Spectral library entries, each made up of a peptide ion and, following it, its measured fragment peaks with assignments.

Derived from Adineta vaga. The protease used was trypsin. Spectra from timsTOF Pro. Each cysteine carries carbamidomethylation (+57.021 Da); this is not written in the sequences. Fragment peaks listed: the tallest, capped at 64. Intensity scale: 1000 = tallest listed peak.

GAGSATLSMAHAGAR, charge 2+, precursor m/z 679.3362
1144.55(148), 1087.56(49), 1085.56(114) (y11), 1057.52(182), 1039.51(55), 1015.52(274) (y10 iso1),
1014.51(265) (y10), 974.55(50), 956.47(569), 913.47(253) (y9), 911.46(52), 844.40(59),
825.43(1000), 810.37(54), 807.42(62), 800.38(773) (y8), 800.35(73), 780.41(64),
768.41(295), 756.30(44), 745.35(46), 715.35(46), 713.35(300) (y7), 671.81(77),
671.34(109), 662.80(91), 650.82(59) (y14^2), 627.32(58) (b8-H2O), 623.30(46), 615.81(94) (y13^2 iso1),
615.31(69) (y13^2), 605.34(453), 593.23(137), 587.29(48), 582.31(260) (y6), 582.29(51),
575.22(134), 572.78(114), 540.29(44), 540.27(64) (b7-H2O), 529.26(71), 522.27(86),
518.20(79), 514.22(51), 511.28(140) (y5), 508.27(46), 494.21(82), 480.75(71),
474.31(132), 442.19(47), 427.19(66) (b6-H2O), 425.17(52), 423.17(75), 403.27(126),
387.15(223), 374.22(107) (y4), 369.14(166), 352.17(54), 332.23(107), 316.16(52),
286.10(126), 274.12(44), 255.11(73) (b4-H2O), 217.08(80)
Conf.: firm